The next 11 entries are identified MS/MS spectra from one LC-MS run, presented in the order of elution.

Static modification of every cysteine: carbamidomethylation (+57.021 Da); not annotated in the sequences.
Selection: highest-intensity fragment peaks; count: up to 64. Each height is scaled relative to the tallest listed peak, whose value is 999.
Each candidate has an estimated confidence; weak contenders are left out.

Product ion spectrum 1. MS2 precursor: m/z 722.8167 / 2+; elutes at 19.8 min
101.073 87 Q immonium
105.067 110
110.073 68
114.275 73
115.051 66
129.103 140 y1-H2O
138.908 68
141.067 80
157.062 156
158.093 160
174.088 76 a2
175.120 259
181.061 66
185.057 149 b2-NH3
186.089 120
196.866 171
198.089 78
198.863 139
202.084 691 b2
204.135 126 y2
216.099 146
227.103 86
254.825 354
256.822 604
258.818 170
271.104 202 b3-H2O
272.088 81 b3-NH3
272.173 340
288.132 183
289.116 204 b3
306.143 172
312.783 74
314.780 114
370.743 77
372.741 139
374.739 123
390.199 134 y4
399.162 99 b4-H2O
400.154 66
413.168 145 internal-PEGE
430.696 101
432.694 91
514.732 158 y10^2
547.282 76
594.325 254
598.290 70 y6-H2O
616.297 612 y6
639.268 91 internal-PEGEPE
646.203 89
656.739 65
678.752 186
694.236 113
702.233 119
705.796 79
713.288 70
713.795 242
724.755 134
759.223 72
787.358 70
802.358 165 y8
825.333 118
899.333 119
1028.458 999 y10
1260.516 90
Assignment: SNSQPEGEPEGEGK (confidence 0.99)
Modified residues: none; Monoisotopic mass: 1443.6114 Da; Mass error: +5.2 ppm

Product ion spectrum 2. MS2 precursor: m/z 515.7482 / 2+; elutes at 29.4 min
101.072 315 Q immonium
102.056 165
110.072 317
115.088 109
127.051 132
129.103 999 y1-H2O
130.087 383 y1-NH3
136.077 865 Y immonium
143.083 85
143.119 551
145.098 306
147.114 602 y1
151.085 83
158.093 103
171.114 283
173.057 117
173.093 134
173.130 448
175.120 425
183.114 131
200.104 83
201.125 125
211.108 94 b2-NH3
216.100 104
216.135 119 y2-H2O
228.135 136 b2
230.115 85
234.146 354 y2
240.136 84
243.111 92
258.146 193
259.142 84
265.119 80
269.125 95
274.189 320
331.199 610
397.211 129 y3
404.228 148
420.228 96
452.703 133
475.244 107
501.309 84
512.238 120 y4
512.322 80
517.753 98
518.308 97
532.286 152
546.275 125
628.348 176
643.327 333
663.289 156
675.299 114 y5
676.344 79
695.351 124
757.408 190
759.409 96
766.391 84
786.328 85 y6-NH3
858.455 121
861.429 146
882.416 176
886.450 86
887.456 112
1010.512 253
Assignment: LNQYDYSK (confidence 0.99)
Modified residues: none; Monoisotopic mass: 1029.4767 Da; Mass error: +5.0 ppm

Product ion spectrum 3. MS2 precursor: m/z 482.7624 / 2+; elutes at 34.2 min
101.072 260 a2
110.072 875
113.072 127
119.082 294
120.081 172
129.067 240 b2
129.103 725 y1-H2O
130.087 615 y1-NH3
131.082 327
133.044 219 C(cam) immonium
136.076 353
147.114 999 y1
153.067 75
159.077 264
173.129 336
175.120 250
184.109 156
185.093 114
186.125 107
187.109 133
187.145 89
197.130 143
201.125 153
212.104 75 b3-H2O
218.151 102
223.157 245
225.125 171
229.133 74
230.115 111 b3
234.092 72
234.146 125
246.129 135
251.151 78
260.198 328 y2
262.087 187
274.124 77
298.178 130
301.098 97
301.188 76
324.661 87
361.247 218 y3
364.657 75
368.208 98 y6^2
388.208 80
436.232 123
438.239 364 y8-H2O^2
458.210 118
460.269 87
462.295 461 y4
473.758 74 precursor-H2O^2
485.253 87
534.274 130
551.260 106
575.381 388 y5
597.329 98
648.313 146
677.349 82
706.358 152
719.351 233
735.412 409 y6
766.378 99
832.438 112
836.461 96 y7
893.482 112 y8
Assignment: AGTCITTIK (confidence 0.99)
Modified residues: only the fixed ones; Monoisotopic mass: 963.5059 Da; Mass error: +4.5 ppm

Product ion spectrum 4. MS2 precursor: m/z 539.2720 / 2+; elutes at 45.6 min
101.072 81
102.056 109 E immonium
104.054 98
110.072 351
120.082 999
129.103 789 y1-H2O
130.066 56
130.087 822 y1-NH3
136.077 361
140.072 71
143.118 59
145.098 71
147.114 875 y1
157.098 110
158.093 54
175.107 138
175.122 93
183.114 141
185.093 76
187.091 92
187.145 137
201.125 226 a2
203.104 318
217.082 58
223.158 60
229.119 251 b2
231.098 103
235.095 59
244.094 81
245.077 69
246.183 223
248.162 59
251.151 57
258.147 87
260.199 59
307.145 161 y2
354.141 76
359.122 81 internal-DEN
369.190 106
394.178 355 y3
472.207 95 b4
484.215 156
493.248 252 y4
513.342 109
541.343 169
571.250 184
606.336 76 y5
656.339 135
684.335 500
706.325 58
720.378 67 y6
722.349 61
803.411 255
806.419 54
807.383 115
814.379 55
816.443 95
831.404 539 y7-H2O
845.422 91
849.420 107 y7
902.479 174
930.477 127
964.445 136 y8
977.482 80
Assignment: LDENIVSCK (confidence 0.90)
Modified residues: only the fixed ones; Monoisotopic mass: 1076.5172 Da; Mass error: +11.3 ppm
Probable second peptide in the scan: RPDDSLFVK [z=2] - 246.183 = y2 | 369.190 = b3 | 484.215 = b4 | 571.250 = b5 | 684.335 = b6 | 930.477 = b8

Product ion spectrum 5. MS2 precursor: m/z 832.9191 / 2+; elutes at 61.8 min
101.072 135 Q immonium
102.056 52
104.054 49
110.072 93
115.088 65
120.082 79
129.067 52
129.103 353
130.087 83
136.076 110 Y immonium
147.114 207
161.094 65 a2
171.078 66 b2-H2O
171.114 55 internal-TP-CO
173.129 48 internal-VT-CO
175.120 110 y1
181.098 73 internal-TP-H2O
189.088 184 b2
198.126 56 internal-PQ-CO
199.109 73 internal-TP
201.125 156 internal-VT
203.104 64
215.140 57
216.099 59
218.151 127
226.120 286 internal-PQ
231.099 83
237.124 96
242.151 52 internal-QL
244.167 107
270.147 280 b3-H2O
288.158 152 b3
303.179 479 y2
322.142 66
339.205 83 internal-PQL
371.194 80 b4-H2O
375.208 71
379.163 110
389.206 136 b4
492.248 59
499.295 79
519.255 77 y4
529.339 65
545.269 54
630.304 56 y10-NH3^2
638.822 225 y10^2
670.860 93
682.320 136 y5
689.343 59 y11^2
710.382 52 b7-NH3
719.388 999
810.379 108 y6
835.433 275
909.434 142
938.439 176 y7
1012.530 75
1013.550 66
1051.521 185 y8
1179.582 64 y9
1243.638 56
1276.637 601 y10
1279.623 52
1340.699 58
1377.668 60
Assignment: TSVTPQLQQYTDQR (confidence 0.99)
Modified residues: none; Monoisotopic mass: 1663.8166 Da; Mass error: +4.3 ppm

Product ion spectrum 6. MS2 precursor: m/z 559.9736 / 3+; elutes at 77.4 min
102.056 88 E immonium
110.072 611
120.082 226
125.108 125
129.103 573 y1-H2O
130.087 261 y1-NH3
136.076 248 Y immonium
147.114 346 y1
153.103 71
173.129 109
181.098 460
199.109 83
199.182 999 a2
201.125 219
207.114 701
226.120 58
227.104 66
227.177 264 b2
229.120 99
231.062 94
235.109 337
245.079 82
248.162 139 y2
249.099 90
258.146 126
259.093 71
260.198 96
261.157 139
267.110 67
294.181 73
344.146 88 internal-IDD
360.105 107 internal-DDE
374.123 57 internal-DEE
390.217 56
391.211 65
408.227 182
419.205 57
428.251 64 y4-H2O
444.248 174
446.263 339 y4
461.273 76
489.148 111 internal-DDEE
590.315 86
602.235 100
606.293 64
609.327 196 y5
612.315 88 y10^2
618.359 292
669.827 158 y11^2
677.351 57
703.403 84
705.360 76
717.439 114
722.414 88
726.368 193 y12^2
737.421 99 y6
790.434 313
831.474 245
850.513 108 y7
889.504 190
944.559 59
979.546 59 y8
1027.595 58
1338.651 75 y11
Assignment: IIIDDEELKYPTTK (confidence 0.99)
Modified residues: none; Monoisotopic mass: 1676.8873 Da; Mass error: +7.0 ppm

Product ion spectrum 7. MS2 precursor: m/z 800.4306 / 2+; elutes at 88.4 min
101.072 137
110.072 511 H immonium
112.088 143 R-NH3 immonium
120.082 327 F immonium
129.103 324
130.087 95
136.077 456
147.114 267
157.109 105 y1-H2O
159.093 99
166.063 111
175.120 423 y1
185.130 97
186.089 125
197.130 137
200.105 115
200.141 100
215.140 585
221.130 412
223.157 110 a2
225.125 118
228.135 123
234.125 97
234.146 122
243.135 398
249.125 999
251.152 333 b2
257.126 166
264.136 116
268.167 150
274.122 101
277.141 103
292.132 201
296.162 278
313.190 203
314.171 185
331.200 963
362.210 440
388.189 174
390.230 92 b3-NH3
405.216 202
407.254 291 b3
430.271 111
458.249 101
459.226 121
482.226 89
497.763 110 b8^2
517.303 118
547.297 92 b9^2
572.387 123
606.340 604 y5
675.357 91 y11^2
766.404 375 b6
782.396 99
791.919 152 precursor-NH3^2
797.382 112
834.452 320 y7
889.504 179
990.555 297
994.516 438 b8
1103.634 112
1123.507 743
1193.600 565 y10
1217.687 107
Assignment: LHRPFDIDVFNAR (confidence 0.99)
Modified residues: none; Monoisotopic mass: 1598.8318 Da; Mass error: +9.3 ppm

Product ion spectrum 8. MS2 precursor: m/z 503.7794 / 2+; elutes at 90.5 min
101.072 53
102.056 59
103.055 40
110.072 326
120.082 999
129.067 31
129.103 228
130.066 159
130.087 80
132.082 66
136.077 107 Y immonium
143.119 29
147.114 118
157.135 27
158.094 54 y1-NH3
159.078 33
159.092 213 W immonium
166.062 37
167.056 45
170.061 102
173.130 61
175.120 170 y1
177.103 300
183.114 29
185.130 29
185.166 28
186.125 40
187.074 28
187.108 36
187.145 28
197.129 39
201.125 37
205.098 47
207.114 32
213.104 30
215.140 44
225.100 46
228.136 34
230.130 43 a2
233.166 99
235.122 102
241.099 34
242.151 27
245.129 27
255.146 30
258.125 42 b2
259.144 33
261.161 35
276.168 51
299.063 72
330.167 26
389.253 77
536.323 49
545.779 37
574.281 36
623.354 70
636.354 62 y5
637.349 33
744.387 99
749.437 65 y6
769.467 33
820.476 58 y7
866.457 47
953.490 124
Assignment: WAIANIYR (confidence 0.99)
Modified residues: none; Monoisotopic mass: 1005.5396 Da; Mass error: +4.6 ppm

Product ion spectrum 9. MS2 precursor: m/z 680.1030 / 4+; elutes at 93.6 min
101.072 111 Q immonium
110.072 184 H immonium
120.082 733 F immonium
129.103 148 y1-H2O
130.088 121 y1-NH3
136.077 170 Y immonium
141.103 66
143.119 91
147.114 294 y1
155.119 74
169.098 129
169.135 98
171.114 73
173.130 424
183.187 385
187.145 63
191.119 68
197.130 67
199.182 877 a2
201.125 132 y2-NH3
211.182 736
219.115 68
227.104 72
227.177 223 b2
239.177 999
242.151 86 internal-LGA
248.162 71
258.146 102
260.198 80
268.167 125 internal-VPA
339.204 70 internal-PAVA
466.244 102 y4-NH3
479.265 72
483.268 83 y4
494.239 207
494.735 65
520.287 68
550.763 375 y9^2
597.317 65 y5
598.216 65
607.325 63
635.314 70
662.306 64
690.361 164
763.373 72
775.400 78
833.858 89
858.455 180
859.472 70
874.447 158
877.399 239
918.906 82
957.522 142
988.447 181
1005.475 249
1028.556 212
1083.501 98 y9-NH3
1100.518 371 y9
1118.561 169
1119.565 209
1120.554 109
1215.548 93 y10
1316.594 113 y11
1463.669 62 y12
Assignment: LLGAEVHPVPAVAFTDPENYNHQAK (confidence 0.90)
Modified residues: none; Monoisotopic mass: 2716.3609 Da; Mass error: +8.1 ppm

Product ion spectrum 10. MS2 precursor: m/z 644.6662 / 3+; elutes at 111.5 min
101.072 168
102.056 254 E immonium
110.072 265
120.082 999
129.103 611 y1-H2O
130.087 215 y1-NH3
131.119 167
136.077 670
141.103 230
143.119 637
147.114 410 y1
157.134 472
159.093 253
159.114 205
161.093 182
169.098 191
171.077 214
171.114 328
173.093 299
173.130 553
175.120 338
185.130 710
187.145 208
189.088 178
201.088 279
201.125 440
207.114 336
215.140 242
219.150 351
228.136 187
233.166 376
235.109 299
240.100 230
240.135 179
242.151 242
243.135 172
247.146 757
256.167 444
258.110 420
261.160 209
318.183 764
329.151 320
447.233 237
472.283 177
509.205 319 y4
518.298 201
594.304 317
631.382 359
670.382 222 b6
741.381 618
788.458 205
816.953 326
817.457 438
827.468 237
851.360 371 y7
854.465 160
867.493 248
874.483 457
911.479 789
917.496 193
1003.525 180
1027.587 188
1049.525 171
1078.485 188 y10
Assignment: KLDALEALGGIDNICSDK (confidence 0.90)
Modified residues: only the fixed ones; Monoisotopic mass: 1930.9670 Da; Mass error: +5.1 ppm

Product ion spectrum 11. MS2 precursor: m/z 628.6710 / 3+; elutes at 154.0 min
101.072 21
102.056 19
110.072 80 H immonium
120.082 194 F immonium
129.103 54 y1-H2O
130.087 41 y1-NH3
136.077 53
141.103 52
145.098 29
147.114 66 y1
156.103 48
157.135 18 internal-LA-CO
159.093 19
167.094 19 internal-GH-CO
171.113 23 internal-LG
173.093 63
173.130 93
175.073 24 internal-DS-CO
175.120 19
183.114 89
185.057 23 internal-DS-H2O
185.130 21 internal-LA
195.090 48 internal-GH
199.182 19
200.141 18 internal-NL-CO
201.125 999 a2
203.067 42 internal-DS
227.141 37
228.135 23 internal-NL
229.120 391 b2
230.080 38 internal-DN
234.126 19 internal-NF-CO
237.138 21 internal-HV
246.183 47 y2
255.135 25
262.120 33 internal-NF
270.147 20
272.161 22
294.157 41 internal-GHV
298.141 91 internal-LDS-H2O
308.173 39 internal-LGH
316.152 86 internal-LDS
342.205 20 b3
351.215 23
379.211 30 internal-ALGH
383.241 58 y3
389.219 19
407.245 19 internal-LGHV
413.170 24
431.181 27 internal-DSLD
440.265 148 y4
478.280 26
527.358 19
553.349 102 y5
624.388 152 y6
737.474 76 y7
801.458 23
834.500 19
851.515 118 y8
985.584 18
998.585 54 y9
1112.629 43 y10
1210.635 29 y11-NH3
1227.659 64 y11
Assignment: DLLDSLDNFNLALGHVK (confidence 0.99)
Modified residues: none; Monoisotopic mass: 1882.9789 Da; Mass error: +6.5 ppm

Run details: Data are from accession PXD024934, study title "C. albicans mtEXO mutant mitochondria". Origin (species): Candida albicans. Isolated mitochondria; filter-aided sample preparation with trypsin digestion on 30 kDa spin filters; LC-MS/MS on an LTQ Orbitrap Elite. The sample: material: isolated mitochondria; extract: FASP trypsin digest. The protease used was trypsin. Instrument: LTQ Orbitrap Elite (fragmentation by HCD).